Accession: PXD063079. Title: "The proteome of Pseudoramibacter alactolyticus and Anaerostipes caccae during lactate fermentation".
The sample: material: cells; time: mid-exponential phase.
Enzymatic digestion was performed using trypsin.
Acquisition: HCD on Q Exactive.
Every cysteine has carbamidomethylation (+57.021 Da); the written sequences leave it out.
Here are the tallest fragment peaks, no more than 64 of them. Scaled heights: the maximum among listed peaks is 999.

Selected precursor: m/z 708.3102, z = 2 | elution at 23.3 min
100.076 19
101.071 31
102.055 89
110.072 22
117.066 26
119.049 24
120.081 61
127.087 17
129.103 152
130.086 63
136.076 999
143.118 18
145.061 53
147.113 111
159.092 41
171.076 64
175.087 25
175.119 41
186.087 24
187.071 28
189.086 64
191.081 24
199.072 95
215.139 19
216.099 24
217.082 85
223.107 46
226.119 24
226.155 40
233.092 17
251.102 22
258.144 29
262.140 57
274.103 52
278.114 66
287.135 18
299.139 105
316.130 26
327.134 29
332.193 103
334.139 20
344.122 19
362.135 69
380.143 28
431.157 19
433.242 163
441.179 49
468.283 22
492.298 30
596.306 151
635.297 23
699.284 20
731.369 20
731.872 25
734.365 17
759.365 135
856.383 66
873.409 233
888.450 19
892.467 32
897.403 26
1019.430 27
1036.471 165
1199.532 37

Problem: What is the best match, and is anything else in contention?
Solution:
- ESYYNYYTGQK [0.99]

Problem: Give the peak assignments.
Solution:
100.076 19 unknown
101.071 31 Q immonium
102.055 89 a1
110.072 22 unknown
117.066 26 unknown
119.049 24 unknown
120.081 61 unknown
127.087 17 unknown
129.103 152 y1-H2O
130.086 63 y1-NH3
136.076 999 Y immonium
143.118 18 unknown
145.061 53 unknown
147.113 111 y1
159.092 41 unknown
171.076 64 unknown
175.087 25 unknown
175.119 41 unknown
186.087 24 internal GQ
187.071 28 unknown
189.086 64 a2
191.081 24 unknown
199.072 95 b2-H2O
215.139 19 unknown
216.099 24 unknown
217.082 85 b2
223.107 46 internal SY-CO
226.119 24 unknown
226.155 40 unknown
233.092 17 internal SY-H2O
251.102 22 internal SY
258.144 29 y2-NH3
262.140 57 unknown
274.103 52 unknown
278.114 66 internal YN
287.135 18 internal TGQ
299.139 105 internal YY-CO
316.130 26 unknown
327.134 29 internal YY
332.193 103 y3
334.139 20 unknown
344.122 19 unknown
362.135 69 b3-H2O
380.143 28 b3
431.157 19 unknown
433.242 163 y4
441.179 49 internal YYN
468.283 22 unknown
492.298 30 unknown
596.306 151 y5
635.297 23 unknown
699.284 20 unknown
731.369 20 unknown
731.872 25 unknown
734.365 17 unknown
759.365 135 y6
856.383 66 y7-NH3
873.409 233 y7
888.450 19 unknown
892.467 32 unknown
897.403 26 unknown
1019.430 27 unknown
1036.471 165 y8
1199.532 37 y9

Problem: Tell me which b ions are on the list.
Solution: b2 and b3.

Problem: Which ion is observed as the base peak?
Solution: The peak at m/z 136.076 belongs to Y immonium, i.e. the immonium ion of tyrosine.

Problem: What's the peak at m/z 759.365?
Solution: Peak m/z 759.365 -> y6: the last 6 residues (YYTGQK), charge 1+.

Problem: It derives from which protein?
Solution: Cytidylate kinase (ANACAC_00425, B0MA51, Anaerostipes caccae), residues 156 to 166.